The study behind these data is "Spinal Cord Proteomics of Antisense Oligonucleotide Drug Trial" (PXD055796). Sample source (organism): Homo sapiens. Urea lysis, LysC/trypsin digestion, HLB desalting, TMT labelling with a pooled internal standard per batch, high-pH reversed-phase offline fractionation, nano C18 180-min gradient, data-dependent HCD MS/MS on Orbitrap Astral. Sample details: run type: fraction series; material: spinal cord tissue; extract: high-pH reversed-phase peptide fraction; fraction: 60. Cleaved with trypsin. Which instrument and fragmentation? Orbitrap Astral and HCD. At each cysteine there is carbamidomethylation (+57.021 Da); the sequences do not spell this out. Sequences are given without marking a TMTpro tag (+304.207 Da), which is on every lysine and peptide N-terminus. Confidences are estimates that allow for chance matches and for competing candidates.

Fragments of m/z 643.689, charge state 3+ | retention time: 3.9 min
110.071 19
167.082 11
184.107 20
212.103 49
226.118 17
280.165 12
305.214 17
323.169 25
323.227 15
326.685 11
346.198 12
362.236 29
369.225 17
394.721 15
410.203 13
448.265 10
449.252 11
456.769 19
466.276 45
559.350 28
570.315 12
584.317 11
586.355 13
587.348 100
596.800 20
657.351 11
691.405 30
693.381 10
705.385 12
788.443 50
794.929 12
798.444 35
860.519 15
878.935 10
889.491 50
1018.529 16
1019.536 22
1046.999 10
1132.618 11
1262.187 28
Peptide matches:
1) GPQPNLETPPQPPPR: confident
Mods: only the fixed ones; Chemical formula: C80[13C]7H138N22[15N]2O25; Monoisotopic mass: 1928.0441 Da; Explained intensity: 64%; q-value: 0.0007; Protein: Synaptojanin-1 (SYNJ1, O43426); Protein positions: 1275-1289; Precursor neutral mass: 1928.045 Da; Order not shown by the fragments: P2-Q3, P4-N5, P10-Q11, P13-R15
Matched peaks:
369.225: y3
466.276: y4
346.198: y6²⁺
788.443: y7
394.721: y7²⁺
889.491: y8
1018.529: y9
362.236: b1
587.348: b3
798.444: b5
448.265: y4-H2O
449.252: y4-NH3
570.315: b3-NH3
559.350: a3
184.107: internal PN-CO
212.103: internal PN
226.118: internal PQ
323.169: internal PQP
305.214: whole tag